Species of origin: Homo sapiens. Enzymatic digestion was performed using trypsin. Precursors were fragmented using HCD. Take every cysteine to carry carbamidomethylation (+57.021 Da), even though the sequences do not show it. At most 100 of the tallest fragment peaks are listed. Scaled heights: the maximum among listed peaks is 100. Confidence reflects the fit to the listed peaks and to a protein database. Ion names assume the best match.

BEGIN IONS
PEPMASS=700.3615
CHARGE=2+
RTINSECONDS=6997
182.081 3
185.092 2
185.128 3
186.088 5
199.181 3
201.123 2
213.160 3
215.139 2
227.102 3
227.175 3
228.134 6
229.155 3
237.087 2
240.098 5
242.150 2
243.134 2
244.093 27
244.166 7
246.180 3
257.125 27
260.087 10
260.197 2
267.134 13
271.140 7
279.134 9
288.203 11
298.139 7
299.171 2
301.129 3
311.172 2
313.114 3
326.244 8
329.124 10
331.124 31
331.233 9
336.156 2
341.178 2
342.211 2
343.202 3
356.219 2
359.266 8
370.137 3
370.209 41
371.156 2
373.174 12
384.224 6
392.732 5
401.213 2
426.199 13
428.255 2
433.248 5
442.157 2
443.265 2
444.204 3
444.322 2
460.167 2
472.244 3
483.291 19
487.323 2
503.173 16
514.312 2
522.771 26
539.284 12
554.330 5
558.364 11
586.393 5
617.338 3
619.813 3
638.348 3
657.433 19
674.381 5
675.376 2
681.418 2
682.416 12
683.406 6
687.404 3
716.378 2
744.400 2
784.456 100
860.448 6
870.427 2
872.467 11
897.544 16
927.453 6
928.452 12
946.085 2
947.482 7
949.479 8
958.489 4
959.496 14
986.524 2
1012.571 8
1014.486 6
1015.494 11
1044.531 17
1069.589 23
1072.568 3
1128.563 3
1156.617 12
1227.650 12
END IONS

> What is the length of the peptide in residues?
13 residues long.

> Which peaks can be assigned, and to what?
246.180 (y2 +VK), 359.266 (y3 +I), 487.323 (y4 +Q), 558.364 (y5 +A), 687.404 (y6 +E), 784.456 (y7 +P), 392.732 (y7(2+)), 897.544 (y8 +L), 1012.571 (y9 +D), 1069.589 (y10 +G), 1156.617 (y11 +S), 1227.650 (y12 +A), 244.093 (b2 +[Carbamyl]-EA), 331.124 (b3 +S), 503.173 (b5 +GD), 229.155 (y2-NH3), 384.224 (y7-NH3(2+)), 313.114 (b3-H2O), 370.137 (b4-H2O), 260.087 (internal SGD), 298.139 (internal PEA), 373.174 (internal SGDL), 426.199 (internal PEAQ), 539.284 (internal PEAQI), 638.348 (internal PEAQIV)

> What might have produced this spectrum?
* [Carbamyl]-EASGDLPEAQIVK | confident

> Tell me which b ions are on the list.
b2, b3 and b5.

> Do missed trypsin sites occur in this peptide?
None.

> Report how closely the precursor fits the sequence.
The m/z should be 700.3568 in theory, so the error is +6.7 ppm.